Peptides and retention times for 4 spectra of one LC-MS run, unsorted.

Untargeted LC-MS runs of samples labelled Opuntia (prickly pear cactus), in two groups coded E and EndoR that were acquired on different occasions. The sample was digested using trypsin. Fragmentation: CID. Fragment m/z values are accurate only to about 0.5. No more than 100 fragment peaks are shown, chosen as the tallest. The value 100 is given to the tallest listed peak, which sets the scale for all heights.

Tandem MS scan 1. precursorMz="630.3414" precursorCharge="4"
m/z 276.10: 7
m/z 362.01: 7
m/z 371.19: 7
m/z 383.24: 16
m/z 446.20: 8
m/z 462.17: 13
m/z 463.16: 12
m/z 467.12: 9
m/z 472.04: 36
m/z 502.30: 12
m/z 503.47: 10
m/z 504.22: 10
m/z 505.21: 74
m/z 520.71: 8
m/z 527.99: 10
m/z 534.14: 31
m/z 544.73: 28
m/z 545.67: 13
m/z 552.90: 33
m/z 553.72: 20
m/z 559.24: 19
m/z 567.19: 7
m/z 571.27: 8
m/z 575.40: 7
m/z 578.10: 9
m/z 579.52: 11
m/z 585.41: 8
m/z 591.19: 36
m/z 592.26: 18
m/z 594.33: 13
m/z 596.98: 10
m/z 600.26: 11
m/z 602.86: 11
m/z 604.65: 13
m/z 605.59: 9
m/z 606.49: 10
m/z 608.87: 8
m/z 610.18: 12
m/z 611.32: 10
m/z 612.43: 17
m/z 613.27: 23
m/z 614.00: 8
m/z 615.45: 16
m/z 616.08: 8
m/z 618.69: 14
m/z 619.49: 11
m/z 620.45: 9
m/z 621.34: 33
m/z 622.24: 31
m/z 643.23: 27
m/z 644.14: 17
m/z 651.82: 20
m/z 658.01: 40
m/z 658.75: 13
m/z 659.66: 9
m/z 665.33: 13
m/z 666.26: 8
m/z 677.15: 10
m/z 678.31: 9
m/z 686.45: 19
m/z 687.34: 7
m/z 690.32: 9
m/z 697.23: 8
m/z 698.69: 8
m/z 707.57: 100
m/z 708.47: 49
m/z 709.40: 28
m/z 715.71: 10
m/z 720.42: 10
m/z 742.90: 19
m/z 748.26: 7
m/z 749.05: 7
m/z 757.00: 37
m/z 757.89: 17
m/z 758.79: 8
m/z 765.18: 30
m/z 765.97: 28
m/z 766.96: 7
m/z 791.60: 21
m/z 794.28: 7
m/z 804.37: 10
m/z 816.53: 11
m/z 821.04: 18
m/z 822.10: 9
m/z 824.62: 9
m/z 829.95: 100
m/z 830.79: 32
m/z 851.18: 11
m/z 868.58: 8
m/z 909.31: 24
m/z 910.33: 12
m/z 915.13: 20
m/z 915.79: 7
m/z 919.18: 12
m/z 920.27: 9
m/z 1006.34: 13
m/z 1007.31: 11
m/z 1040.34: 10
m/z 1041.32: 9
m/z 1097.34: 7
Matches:
1. GHKIETVPELPLVVSDNVESVEK: confident
Fragment ions: 276.10 y2; 383.24 b7^2+; 462.17 y4; 472.04 b13^3+; 505.21 b14^3+; 534.14 b15^3+; 552.90 b10^2+; 591.19 y5; 592.26 y5 13C; 602.86 y11^2+; 658.01 b12^2+; 690.32 y6; 707.57 b13^2+; 757.00 b14^2+; 804.37 y7; 868.58 y16-18^2+; 915.13 b17^2+; 1006.34 y9
Retention time: 57.0 min

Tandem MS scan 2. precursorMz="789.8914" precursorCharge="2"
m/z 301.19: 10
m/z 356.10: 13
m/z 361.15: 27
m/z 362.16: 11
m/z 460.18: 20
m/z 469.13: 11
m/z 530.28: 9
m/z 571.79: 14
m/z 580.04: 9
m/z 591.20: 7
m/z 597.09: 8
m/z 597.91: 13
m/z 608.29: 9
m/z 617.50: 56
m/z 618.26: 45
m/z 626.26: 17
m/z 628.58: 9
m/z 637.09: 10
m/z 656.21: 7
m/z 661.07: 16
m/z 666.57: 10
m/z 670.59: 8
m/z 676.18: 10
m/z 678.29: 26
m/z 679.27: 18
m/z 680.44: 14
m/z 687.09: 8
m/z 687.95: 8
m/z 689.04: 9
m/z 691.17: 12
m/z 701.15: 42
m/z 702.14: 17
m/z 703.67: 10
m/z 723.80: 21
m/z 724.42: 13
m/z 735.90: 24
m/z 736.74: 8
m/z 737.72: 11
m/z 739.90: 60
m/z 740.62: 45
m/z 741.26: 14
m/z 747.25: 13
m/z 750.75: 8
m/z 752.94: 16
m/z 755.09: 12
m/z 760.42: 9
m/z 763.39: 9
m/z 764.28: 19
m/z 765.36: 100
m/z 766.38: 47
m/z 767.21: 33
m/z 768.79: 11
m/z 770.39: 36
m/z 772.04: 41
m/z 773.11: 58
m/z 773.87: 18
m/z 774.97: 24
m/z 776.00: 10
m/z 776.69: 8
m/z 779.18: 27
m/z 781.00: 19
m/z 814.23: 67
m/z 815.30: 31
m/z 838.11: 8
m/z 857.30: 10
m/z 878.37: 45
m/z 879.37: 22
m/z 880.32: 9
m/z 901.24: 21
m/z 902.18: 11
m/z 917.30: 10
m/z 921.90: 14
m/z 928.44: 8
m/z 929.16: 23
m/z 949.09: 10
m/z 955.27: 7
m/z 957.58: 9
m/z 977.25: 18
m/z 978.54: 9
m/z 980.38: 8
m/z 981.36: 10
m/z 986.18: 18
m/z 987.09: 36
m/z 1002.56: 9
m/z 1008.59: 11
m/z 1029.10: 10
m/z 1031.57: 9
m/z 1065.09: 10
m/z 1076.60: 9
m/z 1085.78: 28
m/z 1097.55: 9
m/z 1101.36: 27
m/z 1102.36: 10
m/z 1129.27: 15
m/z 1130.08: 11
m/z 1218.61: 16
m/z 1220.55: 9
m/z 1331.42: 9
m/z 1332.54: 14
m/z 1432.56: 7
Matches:
1. [-17.0265]-QFSPEEISSMVLTK: confident
Fragment ions: 361.15 y3; 460.18 y4; 591.20 y5; 617.50 y11^2+; 678.29 y6; 701.15 b6; 702.14 b6 13C; 747.25 y7-18; 765.36 y7; 766.38 y7 13C; 781.00 parent-18^2+; 814.23 b7; 815.30 b7 13C; 878.37 y8; 879.37 y8 13C; 901.24 b8; 902.18 b8 13C; 1101.36 b10-18; 1331.42 b12; 1432.56 b13
Retention time: 85.2 min

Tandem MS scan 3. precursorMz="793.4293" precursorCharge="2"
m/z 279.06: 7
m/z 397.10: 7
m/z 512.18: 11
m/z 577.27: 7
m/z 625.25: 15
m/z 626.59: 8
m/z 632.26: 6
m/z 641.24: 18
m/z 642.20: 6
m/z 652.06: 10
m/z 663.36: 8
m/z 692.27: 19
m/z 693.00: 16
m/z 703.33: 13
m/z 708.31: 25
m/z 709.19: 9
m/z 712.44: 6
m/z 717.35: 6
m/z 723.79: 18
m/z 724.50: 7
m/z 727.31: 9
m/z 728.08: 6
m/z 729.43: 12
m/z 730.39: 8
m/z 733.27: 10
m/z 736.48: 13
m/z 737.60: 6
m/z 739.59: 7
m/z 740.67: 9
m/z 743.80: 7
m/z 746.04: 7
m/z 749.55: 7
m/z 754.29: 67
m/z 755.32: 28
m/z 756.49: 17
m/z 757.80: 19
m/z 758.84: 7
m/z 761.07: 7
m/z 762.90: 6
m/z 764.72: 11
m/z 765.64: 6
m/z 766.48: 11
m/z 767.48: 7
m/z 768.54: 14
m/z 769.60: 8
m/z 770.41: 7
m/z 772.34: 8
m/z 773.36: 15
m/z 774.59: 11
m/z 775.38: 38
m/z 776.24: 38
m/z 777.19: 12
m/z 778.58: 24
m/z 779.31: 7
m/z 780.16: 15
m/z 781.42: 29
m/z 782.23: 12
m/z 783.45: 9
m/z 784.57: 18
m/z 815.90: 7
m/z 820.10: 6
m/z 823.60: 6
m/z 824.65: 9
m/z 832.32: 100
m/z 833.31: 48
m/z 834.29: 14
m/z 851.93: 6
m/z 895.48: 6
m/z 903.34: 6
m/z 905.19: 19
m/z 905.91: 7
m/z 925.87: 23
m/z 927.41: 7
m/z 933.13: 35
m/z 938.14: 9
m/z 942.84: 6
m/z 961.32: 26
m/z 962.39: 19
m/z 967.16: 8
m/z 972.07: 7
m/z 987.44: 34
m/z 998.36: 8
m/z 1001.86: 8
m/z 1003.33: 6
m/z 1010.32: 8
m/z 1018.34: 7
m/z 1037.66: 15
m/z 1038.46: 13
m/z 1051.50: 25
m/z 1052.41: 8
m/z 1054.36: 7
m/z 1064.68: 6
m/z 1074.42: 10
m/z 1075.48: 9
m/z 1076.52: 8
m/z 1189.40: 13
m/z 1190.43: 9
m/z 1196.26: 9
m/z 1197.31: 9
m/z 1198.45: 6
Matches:
1. AVLIDLEPGTMDALK: confident
Fragment ions: 397.10 b4; 512.18 b5; 577.27 y5; 625.25 b6; 708.31 y13^2+; 717.35 y7-18; 754.29 b7; 755.32 b7 13C; 757.80 y14^2+; 784.57 parent-18^2+; 832.32 y8; 833.31 y8 13C; 961.32 y9; 962.39 y9 13C; 1074.42 y10; 1075.48 y10 13C; 1189.40 y11; 1190.43 y11 13C
Retention time: 68.7 min

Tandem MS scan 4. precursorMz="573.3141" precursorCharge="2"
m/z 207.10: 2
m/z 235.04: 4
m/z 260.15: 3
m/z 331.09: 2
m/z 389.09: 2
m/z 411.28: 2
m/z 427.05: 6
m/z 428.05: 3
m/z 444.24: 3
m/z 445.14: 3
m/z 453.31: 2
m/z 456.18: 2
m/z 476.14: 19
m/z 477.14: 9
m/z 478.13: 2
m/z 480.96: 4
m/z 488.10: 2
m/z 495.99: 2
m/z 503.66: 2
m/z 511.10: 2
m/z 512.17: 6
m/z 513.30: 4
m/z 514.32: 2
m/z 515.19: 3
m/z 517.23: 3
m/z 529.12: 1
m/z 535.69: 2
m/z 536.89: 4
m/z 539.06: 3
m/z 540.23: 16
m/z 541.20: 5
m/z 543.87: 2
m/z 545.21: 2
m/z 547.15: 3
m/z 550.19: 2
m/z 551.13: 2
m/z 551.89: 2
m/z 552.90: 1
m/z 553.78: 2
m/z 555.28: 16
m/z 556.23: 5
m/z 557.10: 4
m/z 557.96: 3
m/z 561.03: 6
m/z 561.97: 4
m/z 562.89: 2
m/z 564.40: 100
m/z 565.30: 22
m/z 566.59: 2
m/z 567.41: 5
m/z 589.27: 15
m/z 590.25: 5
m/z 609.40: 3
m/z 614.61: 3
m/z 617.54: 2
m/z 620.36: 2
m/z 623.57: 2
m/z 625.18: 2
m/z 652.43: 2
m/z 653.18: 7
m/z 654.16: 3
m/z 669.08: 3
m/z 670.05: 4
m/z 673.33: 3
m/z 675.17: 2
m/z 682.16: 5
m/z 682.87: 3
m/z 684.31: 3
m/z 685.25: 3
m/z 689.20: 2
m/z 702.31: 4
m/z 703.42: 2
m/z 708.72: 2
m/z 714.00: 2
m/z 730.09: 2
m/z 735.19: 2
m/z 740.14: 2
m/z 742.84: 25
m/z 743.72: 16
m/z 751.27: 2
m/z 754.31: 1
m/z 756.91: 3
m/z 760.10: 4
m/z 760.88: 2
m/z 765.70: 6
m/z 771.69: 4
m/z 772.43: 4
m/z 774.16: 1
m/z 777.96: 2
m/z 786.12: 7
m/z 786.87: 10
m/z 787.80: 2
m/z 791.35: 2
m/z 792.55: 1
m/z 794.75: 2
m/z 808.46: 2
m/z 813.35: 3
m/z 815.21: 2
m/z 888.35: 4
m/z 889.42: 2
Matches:
1. QEWLLSELK: confident
Fragment ions: 260.15 y2; 427.05 b3-17; 476.14 y4; 540.23 b4-17; 541.20 b4-17 13C; 564.40 parent-18^2+; 589.27 y5; 590.25 y5 13C; 653.18 b5-17; 654.16 b5-17 13C; 684.31 y6-18; 702.31 y6; 703.42 y6 13C; 888.35 y7; 889.42 y7 13C
Retention time: 62.6 min